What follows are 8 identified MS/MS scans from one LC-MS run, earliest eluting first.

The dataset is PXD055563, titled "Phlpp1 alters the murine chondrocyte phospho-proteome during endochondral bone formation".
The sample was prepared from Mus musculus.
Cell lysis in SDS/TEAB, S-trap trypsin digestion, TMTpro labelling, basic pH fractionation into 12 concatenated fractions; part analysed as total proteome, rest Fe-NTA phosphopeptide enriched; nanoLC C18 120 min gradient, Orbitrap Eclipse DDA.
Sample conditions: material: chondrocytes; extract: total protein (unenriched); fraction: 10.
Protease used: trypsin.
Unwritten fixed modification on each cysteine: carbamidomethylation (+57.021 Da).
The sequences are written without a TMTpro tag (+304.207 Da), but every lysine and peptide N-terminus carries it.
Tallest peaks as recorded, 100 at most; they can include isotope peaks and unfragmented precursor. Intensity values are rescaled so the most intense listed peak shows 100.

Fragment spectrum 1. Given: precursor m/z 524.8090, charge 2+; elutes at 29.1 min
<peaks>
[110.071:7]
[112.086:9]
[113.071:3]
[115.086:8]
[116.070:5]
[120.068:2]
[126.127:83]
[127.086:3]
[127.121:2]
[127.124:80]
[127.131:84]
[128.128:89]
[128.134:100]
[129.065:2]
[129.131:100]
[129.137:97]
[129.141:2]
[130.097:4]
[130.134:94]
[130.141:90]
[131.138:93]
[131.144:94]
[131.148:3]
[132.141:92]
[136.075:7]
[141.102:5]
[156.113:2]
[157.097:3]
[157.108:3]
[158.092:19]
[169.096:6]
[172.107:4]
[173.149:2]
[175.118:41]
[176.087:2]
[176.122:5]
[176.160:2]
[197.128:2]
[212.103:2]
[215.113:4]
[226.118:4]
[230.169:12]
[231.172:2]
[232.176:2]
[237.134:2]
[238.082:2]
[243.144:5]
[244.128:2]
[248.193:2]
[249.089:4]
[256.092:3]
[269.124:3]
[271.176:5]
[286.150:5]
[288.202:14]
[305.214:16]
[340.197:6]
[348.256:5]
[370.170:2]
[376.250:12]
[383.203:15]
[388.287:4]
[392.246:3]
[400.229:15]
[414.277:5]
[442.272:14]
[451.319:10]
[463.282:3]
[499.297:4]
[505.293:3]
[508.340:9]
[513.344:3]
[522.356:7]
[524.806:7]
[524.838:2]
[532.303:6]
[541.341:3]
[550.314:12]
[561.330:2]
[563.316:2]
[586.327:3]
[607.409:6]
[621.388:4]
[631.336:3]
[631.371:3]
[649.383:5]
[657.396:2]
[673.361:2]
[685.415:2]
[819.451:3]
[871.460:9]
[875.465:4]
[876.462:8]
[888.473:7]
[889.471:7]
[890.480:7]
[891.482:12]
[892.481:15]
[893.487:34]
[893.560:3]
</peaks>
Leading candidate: ASSVPAGR
How sure: 95%
Modified residues: only the fixed ones
Error: +3.5 ppm
Protein's organism: Mus musculus
Measured neutral mass: 1047.603 Da
Peak labels:
mz,ion
128.134,reporter ion
129.131,reporter ion
129.137,reporter ion
130.134,reporter ion
131.144,reporter ion
131.138,reporter ion
132.141,reporter ion
130.141,reporter ion
128.128,reporter ion
127.131,reporter ion
126.127,reporter ion
127.124,reporter ion
175.118,y1
158.092,y1-17
305.214,tag ion
400.229,y4
383.203,y4-17
550.314,b3
376.250,b1
112.086,Imm-R-17
524.806,precursor(2+)
532.303,b3-18
286.150,y3-17
649.383,b4
348.256,a1
176.122,y1 13C
499.297,y5
226.118,PAG internal
621.388,a4
215.113,y2-17
631.371,b4-18
463.282,b2
131.148,reporter ion
586.327,y6
157.108,y1-18
129.141,reporter ion
673.361,y7
127.121,reporter ion

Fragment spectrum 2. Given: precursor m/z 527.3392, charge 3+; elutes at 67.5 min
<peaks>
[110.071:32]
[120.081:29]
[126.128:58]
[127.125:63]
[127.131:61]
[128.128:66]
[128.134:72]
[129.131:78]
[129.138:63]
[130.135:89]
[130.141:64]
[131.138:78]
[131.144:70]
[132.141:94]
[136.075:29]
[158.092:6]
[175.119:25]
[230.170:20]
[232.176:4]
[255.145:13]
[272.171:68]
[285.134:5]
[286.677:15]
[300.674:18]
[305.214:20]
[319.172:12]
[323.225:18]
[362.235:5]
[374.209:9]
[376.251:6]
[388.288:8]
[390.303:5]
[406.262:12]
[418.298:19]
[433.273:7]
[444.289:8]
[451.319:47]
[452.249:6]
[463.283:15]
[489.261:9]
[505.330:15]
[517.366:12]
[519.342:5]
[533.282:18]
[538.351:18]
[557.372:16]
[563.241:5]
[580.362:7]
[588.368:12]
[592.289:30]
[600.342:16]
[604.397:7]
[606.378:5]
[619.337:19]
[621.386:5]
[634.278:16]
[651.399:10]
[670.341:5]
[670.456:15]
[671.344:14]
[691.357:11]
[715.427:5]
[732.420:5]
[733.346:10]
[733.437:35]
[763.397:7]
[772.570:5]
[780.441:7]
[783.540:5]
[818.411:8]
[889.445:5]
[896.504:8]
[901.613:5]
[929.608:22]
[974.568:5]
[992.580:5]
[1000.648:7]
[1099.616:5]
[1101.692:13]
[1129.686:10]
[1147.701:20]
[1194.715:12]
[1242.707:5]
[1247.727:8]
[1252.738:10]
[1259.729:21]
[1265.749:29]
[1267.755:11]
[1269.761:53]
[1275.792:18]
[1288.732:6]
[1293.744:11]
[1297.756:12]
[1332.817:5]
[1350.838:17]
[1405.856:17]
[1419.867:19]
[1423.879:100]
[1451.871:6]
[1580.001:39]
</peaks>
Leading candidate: RIILEAEK
How sure: 90%
Modified residues: only the fixed ones
Error: +0.2 ppm
Protein's organism: Mus musculus
Measured neutral mass: 1578.996 Da
Peak labels:
mz,ion
132.141,reporter ion
130.135,reporter ion
129.131,reporter ion
131.138,reporter ion
128.134,reporter ion
131.144,reporter ion
128.128,reporter ion
130.141,reporter ion
129.138,reporter ion
127.125,reporter ion
127.131,reporter ion
126.128,reporter ion
451.319,y1
1580.001,precursor
929.608,b5
305.214,tag ion
557.372,b2-17
670.456,b3-17
1101.692,a7
651.399,y3
1129.686,b7
580.362,y2
1000.648,b6
780.441,y4
901.613,a5
783.540,b4-17

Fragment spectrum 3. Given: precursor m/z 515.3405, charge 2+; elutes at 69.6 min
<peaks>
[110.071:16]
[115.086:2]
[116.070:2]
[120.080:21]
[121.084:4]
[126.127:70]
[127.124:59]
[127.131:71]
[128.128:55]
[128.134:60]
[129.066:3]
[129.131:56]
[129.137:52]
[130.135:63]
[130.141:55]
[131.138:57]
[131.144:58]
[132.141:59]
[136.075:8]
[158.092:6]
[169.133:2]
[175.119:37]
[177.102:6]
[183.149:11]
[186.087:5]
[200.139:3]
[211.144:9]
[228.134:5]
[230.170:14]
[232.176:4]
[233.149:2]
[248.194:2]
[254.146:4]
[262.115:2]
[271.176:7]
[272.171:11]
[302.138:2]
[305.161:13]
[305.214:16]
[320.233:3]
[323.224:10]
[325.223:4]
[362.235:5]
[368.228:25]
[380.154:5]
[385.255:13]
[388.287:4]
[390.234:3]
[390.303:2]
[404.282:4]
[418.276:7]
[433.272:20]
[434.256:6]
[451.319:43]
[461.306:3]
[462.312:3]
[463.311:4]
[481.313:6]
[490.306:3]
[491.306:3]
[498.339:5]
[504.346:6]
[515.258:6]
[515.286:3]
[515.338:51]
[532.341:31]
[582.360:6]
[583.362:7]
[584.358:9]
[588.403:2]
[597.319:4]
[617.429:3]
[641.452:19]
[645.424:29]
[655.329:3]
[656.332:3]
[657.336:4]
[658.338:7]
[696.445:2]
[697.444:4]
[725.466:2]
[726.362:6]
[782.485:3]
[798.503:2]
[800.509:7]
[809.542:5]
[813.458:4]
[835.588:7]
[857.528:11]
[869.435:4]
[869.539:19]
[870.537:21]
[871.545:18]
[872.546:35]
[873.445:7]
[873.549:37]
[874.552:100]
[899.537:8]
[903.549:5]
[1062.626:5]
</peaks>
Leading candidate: GAVLPIR
How sure: 99%
Modified residues: only the fixed ones
Error: -0.3 ppm
Protein's organism: Mus musculus
Measured neutral mass: 1028.666 Da
Peak labels:
mz,ion
127.131,reporter ion
126.127,reporter ion
130.135,reporter ion
128.134,reporter ion
132.141,reporter ion
127.124,reporter ion
131.144,reporter ion
131.138,reporter ion
129.131,reporter ion
128.128,reporter ion
130.141,reporter ion
129.137,reporter ion
515.338,precursor(2+)
175.119,y1
532.341,b3
645.424,b4
368.228,y3-17
433.272,b2
305.214,tag ion
385.255,y3
271.176,y2-17
504.346,a3
158.092,y1-17
481.313,y4-17
362.235,b1
498.339,y4
617.429,a4

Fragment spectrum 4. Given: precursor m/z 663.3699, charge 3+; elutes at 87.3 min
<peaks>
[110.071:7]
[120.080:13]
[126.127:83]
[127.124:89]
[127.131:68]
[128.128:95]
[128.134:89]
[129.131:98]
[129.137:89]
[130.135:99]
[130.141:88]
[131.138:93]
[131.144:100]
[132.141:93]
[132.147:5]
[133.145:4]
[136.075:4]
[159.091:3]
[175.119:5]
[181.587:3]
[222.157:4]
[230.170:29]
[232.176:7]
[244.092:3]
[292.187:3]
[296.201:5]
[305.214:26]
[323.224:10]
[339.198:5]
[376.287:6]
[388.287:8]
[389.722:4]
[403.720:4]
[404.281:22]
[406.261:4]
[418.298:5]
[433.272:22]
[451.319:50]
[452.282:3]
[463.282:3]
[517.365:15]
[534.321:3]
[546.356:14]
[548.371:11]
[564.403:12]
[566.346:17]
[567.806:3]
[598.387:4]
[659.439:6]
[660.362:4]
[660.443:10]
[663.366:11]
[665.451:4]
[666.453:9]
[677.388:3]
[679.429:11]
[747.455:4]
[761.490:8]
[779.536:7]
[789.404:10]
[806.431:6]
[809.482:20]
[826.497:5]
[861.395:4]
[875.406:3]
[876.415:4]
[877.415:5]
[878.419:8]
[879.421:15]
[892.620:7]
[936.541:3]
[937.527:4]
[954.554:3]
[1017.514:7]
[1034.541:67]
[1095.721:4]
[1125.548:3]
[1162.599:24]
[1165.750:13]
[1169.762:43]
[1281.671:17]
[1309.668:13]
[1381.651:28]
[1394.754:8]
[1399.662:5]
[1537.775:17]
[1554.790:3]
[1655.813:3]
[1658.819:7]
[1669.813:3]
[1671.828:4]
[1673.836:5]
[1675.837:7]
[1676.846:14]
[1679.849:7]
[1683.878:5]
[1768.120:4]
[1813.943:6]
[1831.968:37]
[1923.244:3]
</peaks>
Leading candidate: TRDELDQFLDK
How sure: 99%
Modified residues: only the fixed ones
Error: +0.4 ppm
Protein's organism: Mus musculus
Measured neutral mass: 1987.088 Da
Peak labels:
mz,ion
131.144,reporter ion
130.135,reporter ion
129.131,reporter ion
128.128,reporter ion
131.138,reporter ion
132.141,reporter ion
128.134,reporter ion
129.137,reporter ion
127.124,reporter ion
130.141,reporter ion
126.127,reporter ion
127.131,reporter ion
1034.541,b6
451.319,y1
305.214,tag ion
1162.599,b7
1537.775,b10
1281.671,a8
566.346,y2
1309.668,b8
120.080,Imm-F
663.366,precursor(3+)
679.429,y3
789.404,b4-17
1017.514,b6-17
806.431,b4
339.198,b3(2+)
826.497,y4
132.147,reporter ion
660.362,b3-17
937.527,y5-17
406.261,b1
403.720,b4(2+)
133.145,reporter ion
954.554,y5
936.541,y5-18
677.388,b3

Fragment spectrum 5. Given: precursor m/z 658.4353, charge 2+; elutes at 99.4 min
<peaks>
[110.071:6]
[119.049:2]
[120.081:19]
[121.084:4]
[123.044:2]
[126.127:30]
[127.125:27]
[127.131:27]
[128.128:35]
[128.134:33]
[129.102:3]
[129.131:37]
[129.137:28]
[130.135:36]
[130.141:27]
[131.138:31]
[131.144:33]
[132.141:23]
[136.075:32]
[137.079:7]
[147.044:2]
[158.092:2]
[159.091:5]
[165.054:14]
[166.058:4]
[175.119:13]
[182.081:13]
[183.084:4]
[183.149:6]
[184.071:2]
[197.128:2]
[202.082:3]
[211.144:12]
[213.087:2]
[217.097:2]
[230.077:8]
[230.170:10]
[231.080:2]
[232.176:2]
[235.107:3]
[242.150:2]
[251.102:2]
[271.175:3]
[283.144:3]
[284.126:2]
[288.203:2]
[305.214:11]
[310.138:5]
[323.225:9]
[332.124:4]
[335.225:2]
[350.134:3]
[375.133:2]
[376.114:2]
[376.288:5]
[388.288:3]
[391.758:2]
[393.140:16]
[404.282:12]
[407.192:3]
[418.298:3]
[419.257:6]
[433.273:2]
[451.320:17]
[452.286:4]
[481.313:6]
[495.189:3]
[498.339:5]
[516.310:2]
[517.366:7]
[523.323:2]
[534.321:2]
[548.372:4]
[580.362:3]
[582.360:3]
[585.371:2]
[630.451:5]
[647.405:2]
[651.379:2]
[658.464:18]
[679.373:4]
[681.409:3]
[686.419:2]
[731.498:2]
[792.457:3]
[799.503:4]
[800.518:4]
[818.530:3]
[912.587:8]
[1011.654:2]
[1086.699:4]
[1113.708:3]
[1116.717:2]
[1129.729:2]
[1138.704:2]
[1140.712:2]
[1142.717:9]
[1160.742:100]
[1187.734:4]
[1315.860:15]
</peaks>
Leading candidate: VILTSPLIR
How sure: 99%
Modified residues: only the fixed ones
Error: +0.1 ppm
Protein's organism: Mus musculus
Measured neutral mass: 1314.856 Da
Peak labels:
mz,ion
129.131,reporter ion
130.135,reporter ion
128.128,reporter ion
128.134,reporter ion
131.144,reporter ion
131.138,reporter ion
126.127,reporter ion
129.137,reporter ion
127.125,reporter ion
130.141,reporter ion
127.131,reporter ion
132.141,reporter ion
1315.860,precursor
175.119,y1
404.282,b1
305.214,tag ion
912.587,y8
517.366,b2
481.313,y4-17
630.451,b3
498.339,y4
376.288,a1
800.518,b5-18
799.503,y7
818.530,b5
271.175,y2-17
686.419,y6
158.092,y1-17
731.498,b4
288.203,y2
585.371,y5

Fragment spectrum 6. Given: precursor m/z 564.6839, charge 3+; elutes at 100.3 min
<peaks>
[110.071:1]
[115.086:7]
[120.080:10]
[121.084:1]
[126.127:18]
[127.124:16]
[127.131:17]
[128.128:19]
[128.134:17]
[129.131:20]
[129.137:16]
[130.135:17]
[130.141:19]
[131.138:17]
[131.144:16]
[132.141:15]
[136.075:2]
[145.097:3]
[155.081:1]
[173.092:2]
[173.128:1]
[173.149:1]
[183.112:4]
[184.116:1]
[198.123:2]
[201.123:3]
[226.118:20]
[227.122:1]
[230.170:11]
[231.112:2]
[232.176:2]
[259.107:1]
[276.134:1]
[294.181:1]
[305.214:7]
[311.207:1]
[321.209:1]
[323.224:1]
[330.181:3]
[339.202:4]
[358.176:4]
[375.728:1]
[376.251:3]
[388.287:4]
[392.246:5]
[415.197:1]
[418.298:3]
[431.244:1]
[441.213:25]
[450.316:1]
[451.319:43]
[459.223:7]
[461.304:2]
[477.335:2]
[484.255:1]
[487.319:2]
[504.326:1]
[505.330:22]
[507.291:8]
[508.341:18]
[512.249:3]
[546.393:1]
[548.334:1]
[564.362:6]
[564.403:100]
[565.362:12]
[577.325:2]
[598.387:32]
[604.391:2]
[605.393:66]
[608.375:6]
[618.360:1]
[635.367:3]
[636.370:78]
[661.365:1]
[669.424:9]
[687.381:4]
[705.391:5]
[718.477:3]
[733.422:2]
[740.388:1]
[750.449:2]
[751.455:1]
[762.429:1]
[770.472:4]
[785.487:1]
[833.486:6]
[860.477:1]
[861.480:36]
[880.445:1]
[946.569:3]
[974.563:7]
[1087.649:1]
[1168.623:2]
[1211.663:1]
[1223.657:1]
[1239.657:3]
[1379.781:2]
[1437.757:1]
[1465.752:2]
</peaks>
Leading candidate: SLMPQIIPGK
How sure: 99%
Modified residues: only the fixed ones
Error: -0.1 ppm
Protein's organism: Mus musculus
Measured neutral mass: 1691.030 Da
Peak labels:
mz,ion
636.370,b3
605.393,y3
451.319,y1
861.480,b5
505.330,b2
129.131,reporter ion
226.118,PQ internal
128.128,reporter ion
130.141,reporter ion
126.127,reporter ion
508.341,y2
128.134,reporter ion
131.138,reporter ion
130.135,reporter ion
127.131,reporter ion
131.144,reporter ion
129.137,reporter ion
127.124,reporter ion
132.141,reporter ion
305.214,tag ion
974.563,b6
833.486,a5
608.375,a3
392.246,b1
339.202,PQI internal
946.569,a6
718.477,y4
198.123,PQ-28 internal
733.422,b4
487.319,b2-18
477.335,a2
155.081,PG internal
1087.649,b7
227.122,PQ internal 13C
618.360,b3-18

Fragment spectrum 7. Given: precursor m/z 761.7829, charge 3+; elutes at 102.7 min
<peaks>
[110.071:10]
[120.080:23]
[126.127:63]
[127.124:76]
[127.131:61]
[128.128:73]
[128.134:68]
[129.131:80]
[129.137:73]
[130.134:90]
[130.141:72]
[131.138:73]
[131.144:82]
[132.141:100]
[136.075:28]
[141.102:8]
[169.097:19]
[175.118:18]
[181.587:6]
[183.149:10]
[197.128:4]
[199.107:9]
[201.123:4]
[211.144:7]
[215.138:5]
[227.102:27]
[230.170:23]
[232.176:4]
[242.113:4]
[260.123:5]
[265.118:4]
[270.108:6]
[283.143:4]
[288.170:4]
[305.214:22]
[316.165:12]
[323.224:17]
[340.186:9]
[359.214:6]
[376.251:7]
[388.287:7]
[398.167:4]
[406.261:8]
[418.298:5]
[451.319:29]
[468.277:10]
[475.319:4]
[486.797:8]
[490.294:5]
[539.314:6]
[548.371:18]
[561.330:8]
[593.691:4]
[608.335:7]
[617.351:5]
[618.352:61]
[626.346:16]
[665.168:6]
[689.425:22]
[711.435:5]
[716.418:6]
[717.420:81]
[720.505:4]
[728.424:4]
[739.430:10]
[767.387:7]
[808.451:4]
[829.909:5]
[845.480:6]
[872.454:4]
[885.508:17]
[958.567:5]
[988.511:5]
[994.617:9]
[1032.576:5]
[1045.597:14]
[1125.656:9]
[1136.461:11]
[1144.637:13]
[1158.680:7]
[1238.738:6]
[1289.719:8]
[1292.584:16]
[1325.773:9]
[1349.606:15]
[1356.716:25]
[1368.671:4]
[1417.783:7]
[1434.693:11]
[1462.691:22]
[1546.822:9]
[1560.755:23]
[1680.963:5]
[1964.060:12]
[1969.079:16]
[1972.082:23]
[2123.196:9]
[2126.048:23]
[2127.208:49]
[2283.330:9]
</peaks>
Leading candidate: KEQMISLQNLLTTR
How sure: 99%
Modified residues: only the fixed ones
Error: -0.4 ppm
Protein's organism: Mus musculus
Measured neutral mass: 2282.327 Da
Peak labels:
mz,ion
132.141,reporter ion
130.134,reporter ion
131.144,reporter ion
717.420,y6
129.131,reporter ion
127.124,reporter ion
131.138,reporter ion
129.137,reporter ion
128.128,reporter ion
130.141,reporter ion
128.134,reporter ion
126.127,reporter ion
127.131,reporter ion
305.214,tag ion
175.118,y1
1045.597,y9
994.617,b3
1546.822,y13
2283.330,precursor
1125.656,b4
1325.773,b6
1289.719,y11
1417.783,y12
1158.680,y10
359.214,y6(2+)
1238.738,b5
845.480,y7
490.294,y4
958.567,y8
1680.963,b9

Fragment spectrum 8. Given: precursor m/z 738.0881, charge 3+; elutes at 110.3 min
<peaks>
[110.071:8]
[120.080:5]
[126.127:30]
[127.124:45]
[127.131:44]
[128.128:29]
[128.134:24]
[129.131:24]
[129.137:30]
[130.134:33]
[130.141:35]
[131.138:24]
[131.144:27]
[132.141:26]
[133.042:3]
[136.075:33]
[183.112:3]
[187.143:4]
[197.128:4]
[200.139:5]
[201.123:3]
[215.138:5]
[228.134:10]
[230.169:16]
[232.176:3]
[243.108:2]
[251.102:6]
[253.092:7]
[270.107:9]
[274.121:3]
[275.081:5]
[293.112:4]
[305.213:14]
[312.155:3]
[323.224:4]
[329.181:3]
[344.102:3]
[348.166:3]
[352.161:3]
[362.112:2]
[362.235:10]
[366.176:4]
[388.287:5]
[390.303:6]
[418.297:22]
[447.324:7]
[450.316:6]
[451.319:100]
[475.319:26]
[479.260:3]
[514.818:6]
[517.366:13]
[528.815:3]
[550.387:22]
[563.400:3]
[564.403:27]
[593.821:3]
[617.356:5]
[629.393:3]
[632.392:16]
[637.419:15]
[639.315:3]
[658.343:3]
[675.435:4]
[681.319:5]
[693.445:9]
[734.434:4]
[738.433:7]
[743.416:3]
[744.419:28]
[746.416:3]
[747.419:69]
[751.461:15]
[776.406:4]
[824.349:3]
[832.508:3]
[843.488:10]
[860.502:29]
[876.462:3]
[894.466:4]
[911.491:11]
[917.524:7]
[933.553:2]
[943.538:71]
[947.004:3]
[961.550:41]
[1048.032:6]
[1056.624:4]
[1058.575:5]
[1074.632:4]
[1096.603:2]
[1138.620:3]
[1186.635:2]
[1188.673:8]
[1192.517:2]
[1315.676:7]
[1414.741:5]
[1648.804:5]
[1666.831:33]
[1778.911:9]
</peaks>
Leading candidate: IVDDLTINLCNSVK
How sure: 99%
Modified residues: only the fixed ones
Error: -0.2 ppm
Protein's organism: Mus musculus
Measured neutral mass: 2211.242 Da
Peak labels:
mz,ion
451.319,y1
943.538,b6-18
747.419,b4
127.124,reporter ion
127.131,reporter ion
961.550,b6
130.141,reporter ion
130.134,reporter ion
129.137,reporter ion
126.127,reporter ion
860.502,b5
128.128,reporter ion
131.144,reporter ion
132.141,reporter ion
129.131,reporter ion
128.134,reporter ion
131.138,reporter ion
418.297,b1
550.387,y2
632.392,b3
751.461,y4
637.419,y3
305.213,tag ion
517.366,b2
911.491,y5
228.134,IN internal
1188.673,b8
390.303,a1
275.081,CN internal
215.138,LT internal
200.139,IN-28 internal
1056.624,b7-18
734.434,y4-17
197.128,LT-18 internal
1074.632,b7
187.143,LT-28 internal
894.466,y5-17
344.102,CNS-18 internal
832.508,a5
133.042,Imm-C(cam)
329.181,TIN internal
1138.620,y7
274.121,LC internal
362.112,CNS internal
933.553,a6
Further peaks fit a co-eluting peptide: GLPGDVTNQEVHDLLSDYELK [z=4] - b2 475.319, y2 564.403, b4 629.393, y3 693.445, b5 744.419, b6 843.488, b8 1058.575, b9 1186.635, b10 1315.676, b11 1414.741, b13 1666.831